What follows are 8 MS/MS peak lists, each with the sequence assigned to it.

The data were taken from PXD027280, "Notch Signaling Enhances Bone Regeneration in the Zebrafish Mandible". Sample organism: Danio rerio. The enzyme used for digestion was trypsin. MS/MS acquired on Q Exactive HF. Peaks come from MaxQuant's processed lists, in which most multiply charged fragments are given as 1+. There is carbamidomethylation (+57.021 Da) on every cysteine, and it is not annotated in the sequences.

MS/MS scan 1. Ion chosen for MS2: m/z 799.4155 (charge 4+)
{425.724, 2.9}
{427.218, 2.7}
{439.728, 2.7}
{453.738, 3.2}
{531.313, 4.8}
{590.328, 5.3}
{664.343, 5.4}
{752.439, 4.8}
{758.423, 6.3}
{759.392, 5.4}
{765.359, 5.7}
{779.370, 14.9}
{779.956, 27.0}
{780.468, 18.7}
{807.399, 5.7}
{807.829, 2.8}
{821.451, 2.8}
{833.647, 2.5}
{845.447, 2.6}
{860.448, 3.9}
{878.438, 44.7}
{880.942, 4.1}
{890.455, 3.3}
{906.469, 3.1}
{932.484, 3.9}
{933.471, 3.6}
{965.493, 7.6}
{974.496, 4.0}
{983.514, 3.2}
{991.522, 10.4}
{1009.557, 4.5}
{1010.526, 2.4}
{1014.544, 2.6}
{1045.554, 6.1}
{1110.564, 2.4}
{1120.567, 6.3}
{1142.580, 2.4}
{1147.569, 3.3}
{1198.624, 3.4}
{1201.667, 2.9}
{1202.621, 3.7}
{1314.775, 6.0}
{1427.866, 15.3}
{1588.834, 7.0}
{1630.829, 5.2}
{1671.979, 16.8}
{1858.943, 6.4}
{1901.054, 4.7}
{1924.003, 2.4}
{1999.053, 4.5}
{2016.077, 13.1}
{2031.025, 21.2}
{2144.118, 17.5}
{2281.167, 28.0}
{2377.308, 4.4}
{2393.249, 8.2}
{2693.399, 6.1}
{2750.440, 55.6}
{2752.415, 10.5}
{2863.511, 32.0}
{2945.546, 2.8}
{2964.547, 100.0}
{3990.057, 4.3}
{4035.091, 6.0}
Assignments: b4-H2O = 427.22; y5 = 531.31; y15-NH3(2+) = 807.40; y18(2+) = 965.49; y15 = 1630.83; y17 = 1858.94; y19 = 2031.03; y20 = 2144.12; y21 = 2281.17; y25 = 2693.40; y26 = 2750.44; y27 = 2863.51; y28 = 2964.55
Candidate: TETLGDAILHLTAVEISLDVDADRDGVVEK
Match confidence: fairly confident

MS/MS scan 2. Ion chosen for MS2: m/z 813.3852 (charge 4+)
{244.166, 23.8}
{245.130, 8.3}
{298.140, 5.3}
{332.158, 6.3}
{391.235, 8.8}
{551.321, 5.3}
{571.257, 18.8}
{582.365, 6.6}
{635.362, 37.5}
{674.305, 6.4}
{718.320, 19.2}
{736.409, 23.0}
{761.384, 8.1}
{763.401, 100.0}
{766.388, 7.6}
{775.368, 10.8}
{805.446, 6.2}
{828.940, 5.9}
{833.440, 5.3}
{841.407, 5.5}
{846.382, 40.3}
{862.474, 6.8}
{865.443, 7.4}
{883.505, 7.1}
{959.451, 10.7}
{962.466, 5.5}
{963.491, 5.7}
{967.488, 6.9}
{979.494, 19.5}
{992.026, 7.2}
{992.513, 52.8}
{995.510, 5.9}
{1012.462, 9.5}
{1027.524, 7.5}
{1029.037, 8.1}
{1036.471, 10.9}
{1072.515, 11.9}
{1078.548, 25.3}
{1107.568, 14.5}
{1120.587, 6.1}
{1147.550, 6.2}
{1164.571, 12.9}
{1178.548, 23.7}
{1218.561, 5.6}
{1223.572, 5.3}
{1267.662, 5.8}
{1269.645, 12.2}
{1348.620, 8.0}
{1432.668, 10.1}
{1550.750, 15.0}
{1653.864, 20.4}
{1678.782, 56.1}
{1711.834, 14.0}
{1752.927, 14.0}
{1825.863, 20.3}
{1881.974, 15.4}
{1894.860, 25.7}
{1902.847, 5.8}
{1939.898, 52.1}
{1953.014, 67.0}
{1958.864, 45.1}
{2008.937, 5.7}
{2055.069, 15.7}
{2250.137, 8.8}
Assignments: y2 = 244.17; y3 = 391.24; y5 = 635.36; y6 = 736.41; b13(2+) = 775.37; y7 = 865.44; y8-NH3 = 962.47; y8 = 979.49; b18(2+) = 1072.52; y9 = 1107.57; y10-NH3 = 1147.55; y10 = 1164.57; b23-NH3(2+) = 1348.62; b12-H2O = 1432.67; b14 = 1678.78; b15 = 1825.86; b16 = 1939.90
Candidate: ALFPHVLCHNCTVEFNFGQNETPFFPK
Match confidence: fairly confident

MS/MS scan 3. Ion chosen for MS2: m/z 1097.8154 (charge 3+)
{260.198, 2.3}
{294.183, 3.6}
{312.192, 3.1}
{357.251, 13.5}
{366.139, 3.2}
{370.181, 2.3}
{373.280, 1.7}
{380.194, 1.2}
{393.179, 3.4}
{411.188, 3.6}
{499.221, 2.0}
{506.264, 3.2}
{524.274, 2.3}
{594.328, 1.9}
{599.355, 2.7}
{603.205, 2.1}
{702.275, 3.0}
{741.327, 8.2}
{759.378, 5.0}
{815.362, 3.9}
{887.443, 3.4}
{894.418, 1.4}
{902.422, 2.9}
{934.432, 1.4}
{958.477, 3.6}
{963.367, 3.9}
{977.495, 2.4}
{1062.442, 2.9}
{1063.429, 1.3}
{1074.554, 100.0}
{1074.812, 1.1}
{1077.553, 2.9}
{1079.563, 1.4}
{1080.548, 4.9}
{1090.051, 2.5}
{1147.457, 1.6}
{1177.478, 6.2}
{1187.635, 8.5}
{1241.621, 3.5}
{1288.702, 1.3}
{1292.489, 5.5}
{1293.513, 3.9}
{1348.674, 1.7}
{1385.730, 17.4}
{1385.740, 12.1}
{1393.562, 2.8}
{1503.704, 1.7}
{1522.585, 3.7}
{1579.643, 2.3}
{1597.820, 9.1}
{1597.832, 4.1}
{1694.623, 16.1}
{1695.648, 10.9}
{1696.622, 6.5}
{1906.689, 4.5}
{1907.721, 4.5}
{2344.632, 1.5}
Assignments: y2 = 260.20; internal PTL-H2O = 294.18; internal PTL = 312.19; y3 = 373.28; internal PDPT = 411.19; internal PDPTL = 524.27; y10(2+) = 594.33; internal PCTEDV = 702.28; b9 = 963.37; y8 = 977.50; b10 = 1062.44; y9 = 1074.55; b11 = 1177.48; y10 = 1187.64; y11 = 1288.70; b12 = 1292.49; y12 = 1385.73; b13 = 1393.56; b14 = 1522.59; y14 = 1597.82; b16 = 1694.62; b18 = 1906.69
Candidate: SSEEDSRGDVDDTEGDPDPTLPCTEDVILK
Match confidence: fairly confident

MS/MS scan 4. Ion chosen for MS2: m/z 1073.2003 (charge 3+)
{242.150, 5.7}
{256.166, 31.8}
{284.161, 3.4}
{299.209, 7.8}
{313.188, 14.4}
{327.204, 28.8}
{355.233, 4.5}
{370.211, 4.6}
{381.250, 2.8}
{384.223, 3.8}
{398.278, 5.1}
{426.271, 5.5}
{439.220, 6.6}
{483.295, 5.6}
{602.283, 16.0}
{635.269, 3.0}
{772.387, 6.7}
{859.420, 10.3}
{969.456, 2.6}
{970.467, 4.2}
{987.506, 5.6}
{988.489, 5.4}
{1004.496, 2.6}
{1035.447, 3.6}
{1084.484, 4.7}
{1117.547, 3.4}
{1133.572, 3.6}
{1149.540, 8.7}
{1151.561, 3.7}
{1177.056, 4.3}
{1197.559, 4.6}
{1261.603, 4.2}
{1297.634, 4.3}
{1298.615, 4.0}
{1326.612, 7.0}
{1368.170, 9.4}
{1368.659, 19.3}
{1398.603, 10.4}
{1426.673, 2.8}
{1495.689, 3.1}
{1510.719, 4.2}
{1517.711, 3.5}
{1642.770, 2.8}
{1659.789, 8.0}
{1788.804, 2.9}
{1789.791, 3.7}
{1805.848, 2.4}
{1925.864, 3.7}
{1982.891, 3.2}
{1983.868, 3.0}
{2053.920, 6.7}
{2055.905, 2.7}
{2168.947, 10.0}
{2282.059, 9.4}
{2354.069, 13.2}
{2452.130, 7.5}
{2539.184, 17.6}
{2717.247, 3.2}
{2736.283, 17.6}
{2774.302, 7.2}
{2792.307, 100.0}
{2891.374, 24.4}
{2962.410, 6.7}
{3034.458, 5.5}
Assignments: internal AAV = 242.15; b3 = 256.17; internal PVS = 284.16; a4 = 299.21; b4 = 327.20; internal IAAV = 355.23; a5 = 398.28; b5 = 426.27; y3 = 439.22; b6 = 483.30; y4 = 602.28; y6 = 772.39; y7 = 859.42; y8-H2O = 969.46; y8-NH3 = 970.47; y20(2+) = 1177.06; y22-NH3(2+) = 1261.60; y10 = 1297.63; y24(2+) = 1368.17; y13-NH3 = 1642.77; y13 = 1659.79; y14 = 1788.80; y15 = 1925.86; y16 = 1982.89; y17 = 2053.92; y18 = 2168.95; y19 = 2282.06; y21 = 2452.13; y22 = 2539.18; y24-H2O = 2717.25; y25-H2O = 2774.30; y25 = 2792.31; y26 = 2891.37; y27 = 2962.41
Candidate: AIAAVGPVSVAIDAGHESFQFYQSGIYYEK
Match confidence: confident

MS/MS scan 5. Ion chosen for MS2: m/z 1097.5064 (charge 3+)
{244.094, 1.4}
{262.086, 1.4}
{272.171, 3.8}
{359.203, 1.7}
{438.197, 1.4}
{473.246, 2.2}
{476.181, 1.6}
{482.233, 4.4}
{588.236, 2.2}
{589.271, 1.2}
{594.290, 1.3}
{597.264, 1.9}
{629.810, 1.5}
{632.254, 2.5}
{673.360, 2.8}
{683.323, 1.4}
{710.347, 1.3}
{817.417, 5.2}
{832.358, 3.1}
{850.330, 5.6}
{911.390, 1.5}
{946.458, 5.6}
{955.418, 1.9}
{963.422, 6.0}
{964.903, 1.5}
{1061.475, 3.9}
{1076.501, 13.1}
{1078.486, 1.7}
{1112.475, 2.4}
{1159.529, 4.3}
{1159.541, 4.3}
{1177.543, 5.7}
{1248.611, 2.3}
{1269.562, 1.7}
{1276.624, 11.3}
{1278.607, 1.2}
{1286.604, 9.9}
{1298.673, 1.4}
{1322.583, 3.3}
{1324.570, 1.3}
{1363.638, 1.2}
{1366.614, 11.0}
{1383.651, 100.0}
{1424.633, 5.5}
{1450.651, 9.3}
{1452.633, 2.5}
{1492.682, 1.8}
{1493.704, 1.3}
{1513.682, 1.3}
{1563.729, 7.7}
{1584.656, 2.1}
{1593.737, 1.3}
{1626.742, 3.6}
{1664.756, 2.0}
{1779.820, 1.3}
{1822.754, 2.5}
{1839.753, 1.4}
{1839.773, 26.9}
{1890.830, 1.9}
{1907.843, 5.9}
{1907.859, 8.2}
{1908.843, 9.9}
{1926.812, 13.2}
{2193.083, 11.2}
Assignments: internal NE = 244.09; y2 = 272.17; y3 = 359.20; internal NEPP = 438.20; y4 = 473.25; b5 = 588.24; b10(2+) = 589.27; b11-H2O(2+) = 629.81; y6 = 673.36; y13-H2O(2+) = 683.32; y8 = 817.42; b7 = 850.33; y9 = 946.46; y18-H2O(2+) = 955.42; b8 = 963.42; y10 = 1061.48; b9 = 1076.50; b10-H2O = 1159.54; b10 = 1177.54; y12-NH3 = 1269.56; b11 = 1276.62; y24(2+) = 1278.61; y12 = 1286.60; b12 = 1363.64; y13-NH3 = 1366.61; y13 = 1383.65; b13 = 1492.68; b14 = 1593.74; y15 = 1626.74; b15 = 1664.76; b17-NH3 = 1890.83; b17 = 1907.86
Candidate: RDNSDFDLLTVSETANEPPQDEGSSLNSPR
Match confidence: confident

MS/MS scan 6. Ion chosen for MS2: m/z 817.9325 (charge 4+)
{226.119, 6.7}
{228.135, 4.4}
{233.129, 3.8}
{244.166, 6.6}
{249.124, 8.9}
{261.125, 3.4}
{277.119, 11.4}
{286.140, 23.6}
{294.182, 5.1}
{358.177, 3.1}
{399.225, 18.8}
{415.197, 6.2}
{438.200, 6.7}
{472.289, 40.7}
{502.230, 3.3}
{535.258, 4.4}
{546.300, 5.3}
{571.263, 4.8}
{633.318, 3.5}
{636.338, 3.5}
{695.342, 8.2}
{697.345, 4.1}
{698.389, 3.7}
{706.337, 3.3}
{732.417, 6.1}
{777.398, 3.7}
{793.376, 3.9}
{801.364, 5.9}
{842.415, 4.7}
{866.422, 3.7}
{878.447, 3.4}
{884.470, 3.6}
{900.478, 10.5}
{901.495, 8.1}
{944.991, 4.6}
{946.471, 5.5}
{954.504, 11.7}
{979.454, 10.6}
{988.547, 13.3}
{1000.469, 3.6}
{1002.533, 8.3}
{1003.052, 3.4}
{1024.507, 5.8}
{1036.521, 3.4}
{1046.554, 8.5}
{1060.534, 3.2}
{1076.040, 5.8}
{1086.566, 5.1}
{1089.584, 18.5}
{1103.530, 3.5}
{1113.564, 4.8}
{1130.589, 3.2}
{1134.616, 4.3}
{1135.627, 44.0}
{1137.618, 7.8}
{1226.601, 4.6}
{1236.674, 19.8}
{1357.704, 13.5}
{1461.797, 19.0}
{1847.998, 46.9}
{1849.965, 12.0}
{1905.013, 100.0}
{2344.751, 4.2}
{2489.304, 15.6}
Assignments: a2 = 249.12; b2 = 277.12; b3-H2O = 358.18; internal PTIS = 399.23; b4-H2O = 415.20; y4-NH3 = 502.23; b5 = 546.30; b6 = 633.32; y11(2+) = 698.39; y18(2+) = 1002.53; y20(2+) = 1089.58; y21-NH3(2+) = 1137.62; y23-NH3(2+) = 1236.67; y16 = 1848.00; y17 = 1905.01; y23 = 2489.30
Candidate: EFVGLSFPTISSVGPNGAIIHYRPLPETNR
Match confidence: fairly confident

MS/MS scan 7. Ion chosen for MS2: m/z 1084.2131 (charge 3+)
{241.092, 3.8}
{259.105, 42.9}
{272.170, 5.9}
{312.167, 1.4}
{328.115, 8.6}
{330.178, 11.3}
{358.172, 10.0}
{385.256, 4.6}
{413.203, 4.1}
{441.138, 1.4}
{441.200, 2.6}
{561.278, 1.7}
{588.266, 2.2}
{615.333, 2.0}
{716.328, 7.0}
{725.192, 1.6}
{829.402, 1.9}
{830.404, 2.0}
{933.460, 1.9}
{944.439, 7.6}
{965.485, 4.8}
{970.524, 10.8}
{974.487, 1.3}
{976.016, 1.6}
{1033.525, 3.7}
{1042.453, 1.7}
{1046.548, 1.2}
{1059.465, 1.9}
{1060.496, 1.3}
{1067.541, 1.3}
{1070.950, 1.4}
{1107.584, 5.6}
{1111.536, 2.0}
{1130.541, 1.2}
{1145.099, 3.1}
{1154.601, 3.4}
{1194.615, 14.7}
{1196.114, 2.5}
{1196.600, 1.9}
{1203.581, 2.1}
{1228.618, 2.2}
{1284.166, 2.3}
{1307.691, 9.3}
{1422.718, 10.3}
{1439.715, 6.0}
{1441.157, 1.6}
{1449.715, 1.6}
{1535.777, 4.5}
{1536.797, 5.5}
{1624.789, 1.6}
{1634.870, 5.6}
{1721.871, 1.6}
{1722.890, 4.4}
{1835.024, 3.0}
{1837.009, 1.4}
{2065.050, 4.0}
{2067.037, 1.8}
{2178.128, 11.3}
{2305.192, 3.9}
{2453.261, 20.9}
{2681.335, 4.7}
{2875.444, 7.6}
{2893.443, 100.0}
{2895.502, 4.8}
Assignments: b3-H2O = 241.09; b3 = 259.11; y2 = 272.17; internal PDD = 328.12; a4 = 330.18; b4 = 358.17; y3 = 385.26; internal PDDIF = 588.27; y5 = 615.33; y8 = 970.52; y9 = 1107.58; y20-NH3(2+) = 1145.10; y10 = 1194.62; y11 = 1307.69; y12 = 1422.72; y14 = 1634.87; y16 = 1835.02; y18 = 2065.05; y19 = 2178.13; y21 = 2453.26; y23 = 2681.34; y25-H2O = 2875.44; y25 = 2893.44
Candidate: NSGVPDDIFQLDDLSVLDLSHNQLTEIPR
Match confidence: confident

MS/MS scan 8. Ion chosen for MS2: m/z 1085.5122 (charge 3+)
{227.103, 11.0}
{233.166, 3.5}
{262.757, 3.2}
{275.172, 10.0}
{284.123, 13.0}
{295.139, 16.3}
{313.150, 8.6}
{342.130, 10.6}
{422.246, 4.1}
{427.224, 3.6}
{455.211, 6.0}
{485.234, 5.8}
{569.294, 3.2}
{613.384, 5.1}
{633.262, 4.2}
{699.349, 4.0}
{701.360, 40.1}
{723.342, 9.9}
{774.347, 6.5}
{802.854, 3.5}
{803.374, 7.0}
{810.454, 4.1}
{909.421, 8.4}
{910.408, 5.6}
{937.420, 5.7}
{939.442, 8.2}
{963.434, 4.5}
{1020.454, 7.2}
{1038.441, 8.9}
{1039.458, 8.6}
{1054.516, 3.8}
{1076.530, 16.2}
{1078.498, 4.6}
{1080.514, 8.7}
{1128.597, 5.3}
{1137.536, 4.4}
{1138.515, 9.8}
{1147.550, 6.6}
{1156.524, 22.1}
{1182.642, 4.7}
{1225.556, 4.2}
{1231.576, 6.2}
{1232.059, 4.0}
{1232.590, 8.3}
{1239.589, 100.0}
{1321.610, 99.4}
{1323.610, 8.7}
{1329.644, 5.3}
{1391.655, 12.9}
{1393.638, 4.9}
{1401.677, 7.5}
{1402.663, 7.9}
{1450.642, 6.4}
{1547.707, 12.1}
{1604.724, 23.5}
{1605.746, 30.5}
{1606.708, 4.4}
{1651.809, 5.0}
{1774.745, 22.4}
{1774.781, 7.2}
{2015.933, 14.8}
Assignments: internal PE = 227.10; y3 = 275.17; internal GPE = 284.12; b3-H2O = 313.15; y4 = 422.25; b4-NH3 = 427.22; y8(2+) = 455.21; b6-H2O = 701.36; y6 = 723.34; y14(2+) = 774.35; y15(2+) = 802.85; y8 = 909.42; b8 = 963.43; y9-H2O = 1020.45; y9 = 1038.44; b9 = 1076.53; y10 = 1137.54; b10 = 1239.59; y12 = 1321.61; y24-H2O(2+) = 1323.61; y13 = 1450.64; y14 = 1547.71; y15 = 1604.72; y19 = 2015.93
Candidate: KSDLFQEDLYPNTVGPEPSVEADDWFAGK
Match confidence: fairly confident